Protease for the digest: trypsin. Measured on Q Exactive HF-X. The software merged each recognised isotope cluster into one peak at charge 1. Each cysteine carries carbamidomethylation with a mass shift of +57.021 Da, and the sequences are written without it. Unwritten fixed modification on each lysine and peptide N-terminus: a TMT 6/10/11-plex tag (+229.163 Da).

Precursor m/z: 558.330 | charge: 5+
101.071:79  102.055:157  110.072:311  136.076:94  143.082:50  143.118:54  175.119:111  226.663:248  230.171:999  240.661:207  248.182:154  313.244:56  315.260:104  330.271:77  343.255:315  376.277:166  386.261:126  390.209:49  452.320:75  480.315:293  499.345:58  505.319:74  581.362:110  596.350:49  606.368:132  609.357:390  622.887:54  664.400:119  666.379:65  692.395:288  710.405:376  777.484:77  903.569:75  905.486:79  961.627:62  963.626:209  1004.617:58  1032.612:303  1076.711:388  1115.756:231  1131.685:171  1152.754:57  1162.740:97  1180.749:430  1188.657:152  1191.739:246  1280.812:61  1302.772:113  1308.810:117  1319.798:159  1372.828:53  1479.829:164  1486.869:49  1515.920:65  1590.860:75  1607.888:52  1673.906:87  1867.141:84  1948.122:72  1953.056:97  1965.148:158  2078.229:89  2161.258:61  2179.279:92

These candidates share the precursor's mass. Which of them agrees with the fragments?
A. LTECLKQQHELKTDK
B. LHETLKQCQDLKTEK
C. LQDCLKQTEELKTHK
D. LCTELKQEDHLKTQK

Final answer: B, LHETLKQCQDLKTEK.

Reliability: 99%
Fragment matches: immonium Q 101.071; immonium E 102.055; immonium H 110.072; cleaved tag 230.171; b2^2 240.661; a1 315.260; b1 343.255; y1 376.277; a2 452.320; b2 480.315; y2 505.319; a3 581.362; y3 606.368; b3 609.357; b4-H2O 692.395; b4 710.405; y4 963.626; y5 1076.711; a6 1152.754; b6-H2O 1162.740; b6 1180.749; y6 1191.739; a7 1280.812; y7-NH3 1302.772; b7 1308.810; y7 1319.798; y8 1479.829; y9-NH3 1590.860; y9 1607.888; y10-NH3 1948.122; y10 1965.148; y11 2078.229; y12-H2O 2161.258; y12 2179.279